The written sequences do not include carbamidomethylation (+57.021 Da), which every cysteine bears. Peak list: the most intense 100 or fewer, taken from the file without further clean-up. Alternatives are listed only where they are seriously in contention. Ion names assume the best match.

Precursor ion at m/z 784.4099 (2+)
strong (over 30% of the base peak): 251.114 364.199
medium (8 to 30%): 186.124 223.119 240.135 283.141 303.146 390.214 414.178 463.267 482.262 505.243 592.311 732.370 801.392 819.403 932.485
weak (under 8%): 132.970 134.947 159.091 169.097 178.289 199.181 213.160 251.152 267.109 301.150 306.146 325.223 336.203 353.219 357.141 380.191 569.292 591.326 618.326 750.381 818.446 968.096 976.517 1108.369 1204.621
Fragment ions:
159.09 W immonium
186.12 int GK
213.16 int LV
223.12 a(2)
251.11 b(2)
251.15 int HL
301.15 int DGK
336.20 a(3)
364.20 b(3)
390.21 y(3)
463.27 b(4)
505.24 y(4)
592.31 b(5)
618.33 y(5)
732.37 b(7)-H2O
750.38 b(7)
818.45 y(7)
819.40 b(8)-H2O
932.49 b(9)-H2O
976.52 y(9)
1204.62 y(11)
Hits:
1. (ac)-AHLVEGTSIIDGKW (prob. 99%)
PTMs: acetylation on the N-terminus
Monoisotopic mass: 1566.8042 Da
Taxon: Caenorhabditis elegans
Order not shown by the fragments: A1-H2, G6-T7, S8-I9, G12-W14

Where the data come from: The sample derives from Caenorhabditis elegans. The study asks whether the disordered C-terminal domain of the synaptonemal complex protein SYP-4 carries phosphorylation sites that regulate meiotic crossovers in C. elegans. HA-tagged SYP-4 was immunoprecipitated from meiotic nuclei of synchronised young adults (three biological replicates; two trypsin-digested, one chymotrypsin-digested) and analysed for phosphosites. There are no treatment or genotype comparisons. Recorded for this sample: strain: syp-4::ha(ie29); gfp::cosa-1(meIs8); genotype: HA-tagged SYP-4, GFP-tagged COSA-1; material: meiotic nuclei from germline; time: young adult (48 hours after L1); medium: peptone-enriched nematode growth medium with E. coli OP50; treatment: bait: anti-HA antibody (SYP-4::HA); extract: anti-HA immunoprecipitation, in-gel digestion. The protein sample was treated with chymotrypsin for digestion.